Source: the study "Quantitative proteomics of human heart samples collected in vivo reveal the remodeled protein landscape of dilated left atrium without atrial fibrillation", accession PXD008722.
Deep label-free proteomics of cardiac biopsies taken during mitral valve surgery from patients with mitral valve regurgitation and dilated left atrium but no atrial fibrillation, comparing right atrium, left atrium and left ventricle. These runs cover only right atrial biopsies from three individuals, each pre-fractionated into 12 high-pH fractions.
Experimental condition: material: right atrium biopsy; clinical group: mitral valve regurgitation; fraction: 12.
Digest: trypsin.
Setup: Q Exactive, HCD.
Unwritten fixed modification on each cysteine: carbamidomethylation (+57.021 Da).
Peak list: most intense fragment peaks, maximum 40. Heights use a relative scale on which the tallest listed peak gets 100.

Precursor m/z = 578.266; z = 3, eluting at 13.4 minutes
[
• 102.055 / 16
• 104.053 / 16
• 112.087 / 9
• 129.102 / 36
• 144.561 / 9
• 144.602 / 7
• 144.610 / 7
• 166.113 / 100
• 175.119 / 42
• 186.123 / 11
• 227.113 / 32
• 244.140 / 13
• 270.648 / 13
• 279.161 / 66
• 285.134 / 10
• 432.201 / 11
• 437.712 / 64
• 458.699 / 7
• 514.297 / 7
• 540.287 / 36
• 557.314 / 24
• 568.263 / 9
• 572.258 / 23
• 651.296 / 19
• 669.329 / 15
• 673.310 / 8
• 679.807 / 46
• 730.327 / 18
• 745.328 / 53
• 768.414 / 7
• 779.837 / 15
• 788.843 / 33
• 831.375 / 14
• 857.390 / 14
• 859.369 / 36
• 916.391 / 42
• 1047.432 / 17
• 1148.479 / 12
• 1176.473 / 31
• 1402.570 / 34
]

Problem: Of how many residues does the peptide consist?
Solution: 16 amino acid residues.

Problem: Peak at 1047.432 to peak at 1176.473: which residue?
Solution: The difference is 129.041, which corresponds to glutamate (E), residue mass 129.043.

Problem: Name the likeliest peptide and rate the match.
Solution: SRMGPSGGEGMEPERR, 0.99

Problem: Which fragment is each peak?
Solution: y1 (175.12), y2++ (166.11), y4 (557.31), y4++ (279.16), y7++ (437.71), y12++ (651.30), y13++ (679.81), y14++ (745.33), b2 (244.14), b4 (432.20), b7 (673.31), b8 (730.33), b9 (859.37), b10 (916.39), b10++ (458.70), b11 (1047.43), b12 (1176.47), b14 (1402.57), b15++ (779.84), y4-NH3 (540.29), y4-NH3++ (270.65), y5-NH3 (669.33), y7-NH3 (857.39), b2-NH3 (227.11), a9 (831.38), a12 (1148.48), precursor-H2O+++ (572.26), immonium E (102.06), immonium M (104.05), immonium R-NH3 (112.09)

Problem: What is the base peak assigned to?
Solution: At m/z 166.113 the ion is y2++, which denotes the last 2 residues (RR), charge 2+.